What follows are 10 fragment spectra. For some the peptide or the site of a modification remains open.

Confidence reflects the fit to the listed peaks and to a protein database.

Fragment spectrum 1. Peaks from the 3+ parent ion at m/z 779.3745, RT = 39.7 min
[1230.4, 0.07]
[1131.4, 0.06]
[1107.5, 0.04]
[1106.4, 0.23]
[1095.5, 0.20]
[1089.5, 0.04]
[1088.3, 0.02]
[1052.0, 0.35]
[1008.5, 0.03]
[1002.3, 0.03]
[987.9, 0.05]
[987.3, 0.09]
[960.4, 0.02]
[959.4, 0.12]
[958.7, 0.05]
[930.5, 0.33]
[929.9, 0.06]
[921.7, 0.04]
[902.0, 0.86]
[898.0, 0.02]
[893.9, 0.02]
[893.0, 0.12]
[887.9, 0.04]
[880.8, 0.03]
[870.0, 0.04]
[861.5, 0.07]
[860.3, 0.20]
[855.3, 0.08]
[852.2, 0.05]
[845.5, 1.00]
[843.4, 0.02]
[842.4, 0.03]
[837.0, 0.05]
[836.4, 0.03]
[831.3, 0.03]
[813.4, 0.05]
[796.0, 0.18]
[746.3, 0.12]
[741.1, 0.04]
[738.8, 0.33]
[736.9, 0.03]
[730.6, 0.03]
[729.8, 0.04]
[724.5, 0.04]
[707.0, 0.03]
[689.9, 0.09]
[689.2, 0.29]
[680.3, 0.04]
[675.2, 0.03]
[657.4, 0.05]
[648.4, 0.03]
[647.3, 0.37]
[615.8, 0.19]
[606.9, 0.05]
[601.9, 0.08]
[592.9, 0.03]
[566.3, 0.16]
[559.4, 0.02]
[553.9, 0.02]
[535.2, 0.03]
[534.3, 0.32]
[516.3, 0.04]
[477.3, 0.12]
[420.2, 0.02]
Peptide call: ALGM(diox)HETVMEVM(ox)VNVLGGGESK (60%); or ALGMHETVM(diox)EVM(ox)VNVLGGGESK (20%)
Annotated peaks for the first candidate:
420.2,y4
477.3,y5
534.3,y6
647.3,y7
746.3,y8
860.3,y9
959.4,y10
1106.4,y11
553.9,y11²⁺
898.0,y17²⁺
1002.3,b9
1131.4,b10
566.3,b10²⁺
1230.4,b11
615.8,b11²⁺
689.2,b12²⁺
738.8,b13²⁺
796.0,b14²⁺
845.5,b15²⁺
902.0,b16²⁺
930.5,b17²⁺
987.3,b19²⁺
1052.0,b20²⁺
1095.5,b21²⁺
842.4,y9-H2O
893.0,b16-H2O²⁺
535.2,y6 M+1
648.4,y7 M+1
960.4,y10 M+1
1107.5,y11 M+1

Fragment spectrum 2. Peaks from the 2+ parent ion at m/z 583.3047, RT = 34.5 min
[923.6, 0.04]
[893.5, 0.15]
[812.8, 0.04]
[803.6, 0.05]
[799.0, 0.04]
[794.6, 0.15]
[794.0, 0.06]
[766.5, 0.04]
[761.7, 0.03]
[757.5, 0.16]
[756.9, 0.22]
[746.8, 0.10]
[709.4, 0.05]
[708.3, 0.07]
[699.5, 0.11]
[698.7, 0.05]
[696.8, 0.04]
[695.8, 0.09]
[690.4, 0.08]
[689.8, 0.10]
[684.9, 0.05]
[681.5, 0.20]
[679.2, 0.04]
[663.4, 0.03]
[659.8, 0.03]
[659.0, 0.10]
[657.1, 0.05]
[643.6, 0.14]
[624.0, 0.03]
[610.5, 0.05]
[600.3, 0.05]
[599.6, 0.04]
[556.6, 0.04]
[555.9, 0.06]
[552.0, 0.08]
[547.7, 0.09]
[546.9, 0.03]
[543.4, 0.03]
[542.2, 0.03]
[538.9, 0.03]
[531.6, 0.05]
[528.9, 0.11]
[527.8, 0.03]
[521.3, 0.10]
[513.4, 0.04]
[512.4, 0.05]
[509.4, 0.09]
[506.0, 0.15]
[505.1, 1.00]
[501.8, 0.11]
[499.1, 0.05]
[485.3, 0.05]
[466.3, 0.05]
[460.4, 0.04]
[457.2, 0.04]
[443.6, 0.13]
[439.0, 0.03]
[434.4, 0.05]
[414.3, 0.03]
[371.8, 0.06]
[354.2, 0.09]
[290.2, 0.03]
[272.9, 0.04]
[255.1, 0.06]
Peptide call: (cam)-NTVIATGGYGR (60%)
Annotated peaks:
509.4,y5
610.5,y6
681.5,y7
794.6,y8
893.5,y9
485.3,b4
663.4,y7-H2O
354.2,b3-H2O

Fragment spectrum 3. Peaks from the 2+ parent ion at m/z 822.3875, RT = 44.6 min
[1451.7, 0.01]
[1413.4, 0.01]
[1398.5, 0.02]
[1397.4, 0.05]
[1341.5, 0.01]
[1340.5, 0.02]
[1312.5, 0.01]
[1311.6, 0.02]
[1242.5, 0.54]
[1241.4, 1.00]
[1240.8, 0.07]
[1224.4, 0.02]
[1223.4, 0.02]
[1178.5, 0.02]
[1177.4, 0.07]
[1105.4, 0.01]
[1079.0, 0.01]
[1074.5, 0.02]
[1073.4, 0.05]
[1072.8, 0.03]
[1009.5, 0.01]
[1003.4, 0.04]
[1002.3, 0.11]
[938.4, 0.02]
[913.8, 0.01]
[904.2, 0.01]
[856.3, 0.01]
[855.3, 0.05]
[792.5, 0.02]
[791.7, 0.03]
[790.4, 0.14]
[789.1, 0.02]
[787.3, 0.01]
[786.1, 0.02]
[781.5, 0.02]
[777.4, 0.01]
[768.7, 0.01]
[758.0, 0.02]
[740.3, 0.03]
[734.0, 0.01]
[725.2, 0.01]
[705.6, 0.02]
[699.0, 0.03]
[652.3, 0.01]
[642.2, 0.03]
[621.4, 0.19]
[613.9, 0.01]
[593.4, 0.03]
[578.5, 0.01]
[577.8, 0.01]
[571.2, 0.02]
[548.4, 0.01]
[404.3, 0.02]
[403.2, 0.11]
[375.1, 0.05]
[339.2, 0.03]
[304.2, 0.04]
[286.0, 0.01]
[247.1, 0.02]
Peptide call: M(ox)VGVPAAFDM(diox)MLTGR (45%); or M(ox)VGVPAAFDMM(diox)LTGR (45%)
Annotated peaks for the first candidate:
740.3,y6
855.3,y7
1002.3,y8
1073.4,y9
1241.4,y11
621.4,y11²⁺
1340.5,y12
247.1,b2
304.2,b3
403.2,b4
571.2,b6
642.2,b7
375.1,a4
404.3,b4 M+1
856.3,y7 M+1
1003.4,y8 M+1
1074.5,y9 M+1
1242.5,y11 M+1
1341.5,y12 M+1

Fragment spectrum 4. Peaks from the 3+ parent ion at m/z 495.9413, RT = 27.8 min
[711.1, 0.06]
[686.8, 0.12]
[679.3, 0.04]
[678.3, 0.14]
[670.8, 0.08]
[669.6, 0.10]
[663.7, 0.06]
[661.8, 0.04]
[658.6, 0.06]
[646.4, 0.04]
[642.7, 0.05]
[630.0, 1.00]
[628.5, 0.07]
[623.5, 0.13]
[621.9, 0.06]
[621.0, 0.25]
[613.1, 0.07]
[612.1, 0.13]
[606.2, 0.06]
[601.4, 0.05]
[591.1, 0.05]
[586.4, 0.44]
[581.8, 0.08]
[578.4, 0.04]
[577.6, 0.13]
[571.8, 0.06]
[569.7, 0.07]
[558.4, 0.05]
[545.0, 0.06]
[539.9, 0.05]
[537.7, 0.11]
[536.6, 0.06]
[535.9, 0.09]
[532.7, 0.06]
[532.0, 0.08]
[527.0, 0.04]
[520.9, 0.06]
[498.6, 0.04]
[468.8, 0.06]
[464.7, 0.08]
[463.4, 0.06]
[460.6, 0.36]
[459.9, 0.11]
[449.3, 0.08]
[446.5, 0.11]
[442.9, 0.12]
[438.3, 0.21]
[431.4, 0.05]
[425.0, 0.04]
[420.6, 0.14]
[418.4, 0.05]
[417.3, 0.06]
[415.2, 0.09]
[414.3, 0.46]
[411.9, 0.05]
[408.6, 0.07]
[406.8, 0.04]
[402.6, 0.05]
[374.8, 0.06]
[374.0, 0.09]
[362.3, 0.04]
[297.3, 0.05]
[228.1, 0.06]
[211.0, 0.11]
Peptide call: no peptide assigned

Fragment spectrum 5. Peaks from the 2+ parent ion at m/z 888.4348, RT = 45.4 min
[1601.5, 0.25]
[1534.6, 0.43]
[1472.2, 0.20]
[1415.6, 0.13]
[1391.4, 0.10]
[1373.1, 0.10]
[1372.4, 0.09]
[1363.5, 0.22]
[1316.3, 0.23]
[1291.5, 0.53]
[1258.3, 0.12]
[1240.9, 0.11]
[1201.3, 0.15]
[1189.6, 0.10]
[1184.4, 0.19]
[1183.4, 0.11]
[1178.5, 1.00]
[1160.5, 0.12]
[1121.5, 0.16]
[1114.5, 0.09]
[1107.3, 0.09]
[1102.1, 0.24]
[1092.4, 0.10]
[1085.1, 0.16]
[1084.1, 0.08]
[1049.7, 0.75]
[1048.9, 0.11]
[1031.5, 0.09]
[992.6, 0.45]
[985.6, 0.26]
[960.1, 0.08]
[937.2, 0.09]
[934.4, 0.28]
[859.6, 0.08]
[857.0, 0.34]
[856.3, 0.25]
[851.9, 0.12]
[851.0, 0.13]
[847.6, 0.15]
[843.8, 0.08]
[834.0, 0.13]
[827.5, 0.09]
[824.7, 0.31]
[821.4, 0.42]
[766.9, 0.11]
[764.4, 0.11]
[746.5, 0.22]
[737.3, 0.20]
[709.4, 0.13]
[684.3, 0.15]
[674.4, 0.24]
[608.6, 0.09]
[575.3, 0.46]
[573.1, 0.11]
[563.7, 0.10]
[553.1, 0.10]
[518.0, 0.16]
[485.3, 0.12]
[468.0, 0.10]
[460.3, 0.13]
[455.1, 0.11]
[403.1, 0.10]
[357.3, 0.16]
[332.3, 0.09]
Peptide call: LQNEIEDLM(ox)VDVE(cam)R (80%); or LQNEIEDLM(ox)VD(cam)VER (5%)
Annotated peaks for the first candidate:
460.3,y3
575.3,y4
674.4,y5
821.4,y6
934.4,y7
1049.7,y8
1178.5,y9
1291.5,y10
1534.6,y12
485.3,b4
1415.6,b12
1601.5,b13
1031.5,y8-H2O
1160.5,y9-H2O
709.4,b6-H2O
1183.4,b10-H2O
468.0,y7²⁺ or b4-NH3

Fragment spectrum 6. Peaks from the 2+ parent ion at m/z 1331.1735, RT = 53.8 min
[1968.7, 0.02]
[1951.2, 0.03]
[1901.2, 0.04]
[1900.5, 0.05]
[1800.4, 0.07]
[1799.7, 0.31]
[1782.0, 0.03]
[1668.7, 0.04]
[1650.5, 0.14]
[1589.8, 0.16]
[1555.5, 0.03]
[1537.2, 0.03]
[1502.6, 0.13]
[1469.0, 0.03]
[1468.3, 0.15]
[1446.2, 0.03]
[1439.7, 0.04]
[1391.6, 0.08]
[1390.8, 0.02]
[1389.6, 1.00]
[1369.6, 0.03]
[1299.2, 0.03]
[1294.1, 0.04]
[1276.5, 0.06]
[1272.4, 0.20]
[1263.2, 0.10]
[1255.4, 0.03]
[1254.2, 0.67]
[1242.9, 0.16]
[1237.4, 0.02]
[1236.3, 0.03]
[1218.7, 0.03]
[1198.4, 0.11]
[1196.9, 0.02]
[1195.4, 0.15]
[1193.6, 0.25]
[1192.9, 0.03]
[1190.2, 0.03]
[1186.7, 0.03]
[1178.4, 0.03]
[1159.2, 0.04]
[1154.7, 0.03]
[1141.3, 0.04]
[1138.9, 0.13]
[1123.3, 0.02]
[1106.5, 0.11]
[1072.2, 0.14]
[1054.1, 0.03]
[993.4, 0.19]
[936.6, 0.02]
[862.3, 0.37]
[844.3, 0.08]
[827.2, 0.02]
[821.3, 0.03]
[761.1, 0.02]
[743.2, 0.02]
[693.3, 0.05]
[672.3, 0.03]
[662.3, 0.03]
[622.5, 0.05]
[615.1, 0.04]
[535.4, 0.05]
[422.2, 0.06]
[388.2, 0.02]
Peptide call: (cam)-DVLM(ox)TQTPLSLPVSLGDQASISC(cam)R (70%); or D(cam)VLM(ox)TQTPLSLPVSLGDQASISC(cam)R (5%)
Annotated peaks for the first candidate:
422.2,y3
535.4,y4
693.3,y6
821.3,y7
936.6,y8
993.4,y9
1106.5,y10
1193.6,y11
1389.6,y13
1502.6,y14
1589.8,y15
1799.7,y17
1138.9,y21²⁺
1195.4,y22²⁺
862.3,b7
1072.2,b9
1272.4,b11
1369.6,b12
1668.7,b15
1782.0,y17-H2O
615.1,b5-H2O
743.2,b6-H2O
844.3,b7-H2O
1390.8,y13 M+1

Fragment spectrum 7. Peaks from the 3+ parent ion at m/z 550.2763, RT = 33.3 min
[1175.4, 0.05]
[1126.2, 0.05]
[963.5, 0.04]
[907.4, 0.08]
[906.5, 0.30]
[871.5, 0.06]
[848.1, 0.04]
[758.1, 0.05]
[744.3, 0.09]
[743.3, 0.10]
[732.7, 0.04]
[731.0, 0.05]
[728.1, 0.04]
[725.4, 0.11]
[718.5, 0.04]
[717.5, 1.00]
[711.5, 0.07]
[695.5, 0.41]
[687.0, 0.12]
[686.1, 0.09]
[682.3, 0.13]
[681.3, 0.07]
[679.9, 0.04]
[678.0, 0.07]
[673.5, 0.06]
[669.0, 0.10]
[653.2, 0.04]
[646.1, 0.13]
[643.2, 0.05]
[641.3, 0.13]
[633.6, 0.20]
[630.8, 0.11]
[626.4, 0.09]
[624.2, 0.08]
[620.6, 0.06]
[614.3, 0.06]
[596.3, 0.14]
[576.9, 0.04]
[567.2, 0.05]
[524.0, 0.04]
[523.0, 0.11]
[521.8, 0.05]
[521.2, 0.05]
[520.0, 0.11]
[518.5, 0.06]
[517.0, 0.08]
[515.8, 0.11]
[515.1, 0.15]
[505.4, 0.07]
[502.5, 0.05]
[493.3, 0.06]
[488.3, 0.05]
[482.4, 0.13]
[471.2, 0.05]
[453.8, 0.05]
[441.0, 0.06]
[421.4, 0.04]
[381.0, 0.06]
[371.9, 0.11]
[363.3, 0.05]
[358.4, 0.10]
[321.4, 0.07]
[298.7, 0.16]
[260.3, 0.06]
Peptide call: SKGEH(cam)FPYEQEIK (70%)
Annotated peaks:
260.3,y2
646.1,y5
906.5,y7
624.2,y9²⁺
717.5,y11²⁺
596.3,b5
298.7,b5²⁺
743.3,b6
502.5,b8²⁺
630.8,b10²⁺
695.5,b11²⁺
725.4,b6-H2O
907.4,y7 M+1

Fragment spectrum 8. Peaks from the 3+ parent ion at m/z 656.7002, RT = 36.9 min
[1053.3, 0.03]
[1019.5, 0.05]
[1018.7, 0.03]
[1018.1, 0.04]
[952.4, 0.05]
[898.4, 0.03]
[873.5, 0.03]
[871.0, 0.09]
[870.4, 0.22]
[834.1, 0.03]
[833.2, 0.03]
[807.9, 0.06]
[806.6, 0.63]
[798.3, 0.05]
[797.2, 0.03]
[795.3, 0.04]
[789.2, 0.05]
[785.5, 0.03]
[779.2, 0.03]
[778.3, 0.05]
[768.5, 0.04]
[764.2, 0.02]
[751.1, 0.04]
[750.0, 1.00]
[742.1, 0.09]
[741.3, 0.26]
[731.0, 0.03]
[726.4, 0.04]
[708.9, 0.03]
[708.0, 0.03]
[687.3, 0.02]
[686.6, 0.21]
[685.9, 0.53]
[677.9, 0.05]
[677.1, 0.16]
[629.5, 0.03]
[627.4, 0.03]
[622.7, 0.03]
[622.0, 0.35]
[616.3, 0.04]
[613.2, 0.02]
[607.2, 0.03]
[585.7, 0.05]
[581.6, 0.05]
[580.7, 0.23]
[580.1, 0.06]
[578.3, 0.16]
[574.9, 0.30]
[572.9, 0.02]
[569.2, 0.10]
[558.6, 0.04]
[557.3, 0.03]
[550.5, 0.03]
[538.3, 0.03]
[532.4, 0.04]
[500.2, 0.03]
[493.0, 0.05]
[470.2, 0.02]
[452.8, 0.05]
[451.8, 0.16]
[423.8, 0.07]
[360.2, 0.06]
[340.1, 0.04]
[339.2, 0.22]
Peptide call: QVQ(deam)LQQSGAELVKPGASVK (65%); or Q(deam)VQLQQSGAELVKPGASVK (25%); or EVQLQQSGAELVKPGASVK (5%)
Annotated peaks for the first candidate:
686.6,y7
785.5,y8
578.3,y12²⁺
622.0,y13²⁺
685.9,y14²⁺
750.0,y15²⁺
806.6,y16²⁺
871.0,y17²⁺
470.2,b4
726.4,b6
870.4,b8
677.1,y14-H2O²⁺
451.8,y14-H2O³⁺
339.2,b3-H2O
741.3,y15-H2O²⁺ or y15-NH3²⁺

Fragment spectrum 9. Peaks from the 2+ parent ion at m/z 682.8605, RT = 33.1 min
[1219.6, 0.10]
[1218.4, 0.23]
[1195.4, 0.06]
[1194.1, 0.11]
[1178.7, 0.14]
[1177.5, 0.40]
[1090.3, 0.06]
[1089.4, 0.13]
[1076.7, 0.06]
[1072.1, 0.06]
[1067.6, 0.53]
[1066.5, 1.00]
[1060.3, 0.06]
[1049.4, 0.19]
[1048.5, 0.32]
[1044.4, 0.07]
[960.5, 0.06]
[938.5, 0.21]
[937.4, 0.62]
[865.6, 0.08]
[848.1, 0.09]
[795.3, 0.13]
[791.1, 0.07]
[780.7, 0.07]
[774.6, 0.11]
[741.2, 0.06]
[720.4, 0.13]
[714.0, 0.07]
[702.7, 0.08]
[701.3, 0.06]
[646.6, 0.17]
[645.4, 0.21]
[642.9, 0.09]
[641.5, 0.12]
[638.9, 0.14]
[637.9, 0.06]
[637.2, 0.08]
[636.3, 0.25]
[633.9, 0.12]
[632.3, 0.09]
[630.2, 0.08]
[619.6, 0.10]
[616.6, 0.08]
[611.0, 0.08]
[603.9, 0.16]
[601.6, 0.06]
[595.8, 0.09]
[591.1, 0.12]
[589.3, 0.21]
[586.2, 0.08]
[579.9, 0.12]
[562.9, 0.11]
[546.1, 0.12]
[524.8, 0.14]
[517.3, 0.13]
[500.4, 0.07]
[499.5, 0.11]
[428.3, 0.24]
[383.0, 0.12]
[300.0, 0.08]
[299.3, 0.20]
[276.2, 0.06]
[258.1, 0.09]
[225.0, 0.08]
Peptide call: (cam)-IQEYEKQLEK (70%)
Annotated peaks:
276.2,y2
517.3,y4
645.4,y5
774.6,y6
937.4,y7
1066.5,y8
299.3,b2
428.3,b3
591.1,b4
720.4,b5
1089.4,b8
1218.4,b9
258.1,y2-H2O
1177.5,y9-NH3
938.5,y7 M+1
1067.6,y8 M+1
1090.3,b8 M+1
1219.6,b9 M+1

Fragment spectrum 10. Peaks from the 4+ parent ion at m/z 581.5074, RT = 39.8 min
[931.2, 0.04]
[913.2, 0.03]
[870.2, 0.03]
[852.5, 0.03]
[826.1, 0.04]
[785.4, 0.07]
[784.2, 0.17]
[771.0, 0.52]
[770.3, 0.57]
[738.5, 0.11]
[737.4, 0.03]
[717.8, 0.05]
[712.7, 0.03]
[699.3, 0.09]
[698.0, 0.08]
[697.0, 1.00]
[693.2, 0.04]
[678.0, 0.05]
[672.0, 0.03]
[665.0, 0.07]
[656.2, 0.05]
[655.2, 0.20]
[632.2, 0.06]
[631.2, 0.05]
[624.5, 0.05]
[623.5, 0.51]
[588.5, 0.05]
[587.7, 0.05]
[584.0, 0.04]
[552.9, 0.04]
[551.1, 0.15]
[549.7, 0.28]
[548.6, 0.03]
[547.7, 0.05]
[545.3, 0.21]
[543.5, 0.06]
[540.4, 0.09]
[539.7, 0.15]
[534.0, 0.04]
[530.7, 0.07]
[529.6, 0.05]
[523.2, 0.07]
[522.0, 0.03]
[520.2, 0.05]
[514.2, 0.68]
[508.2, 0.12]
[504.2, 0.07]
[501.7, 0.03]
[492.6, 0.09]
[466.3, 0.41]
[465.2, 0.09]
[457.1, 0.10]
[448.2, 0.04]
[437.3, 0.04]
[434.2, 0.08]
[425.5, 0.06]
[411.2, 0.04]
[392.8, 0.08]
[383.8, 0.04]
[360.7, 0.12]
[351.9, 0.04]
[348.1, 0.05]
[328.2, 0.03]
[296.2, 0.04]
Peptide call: DLHAM(ox)AEMM(diox)AENYHNIWAK (60%); or DLHAM(ox)AEM(diox)MAENYHNIWAK (30%)
Annotated peaks for the first candidate:
466.3,y7²⁺
623.5,y10²⁺
770.3,y12²⁺
514.2,y12³⁺
699.3,y17³⁺
437.3,b4
655.2,b6
784.2,b7
539.7,b9²⁺
697.0,b12²⁺
348.1,b3-H2O
656.2,b6 M+1
785.4,b7 M+1

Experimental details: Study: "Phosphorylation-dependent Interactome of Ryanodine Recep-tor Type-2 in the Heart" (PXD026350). The sample derives from Mus musculus. The protease used was trypsin. The mass spectrometer used was LTQ Orbitrap Discovery, with CID as the fragmentation method. MS2 resolution: low (0.5 m/z tolerance).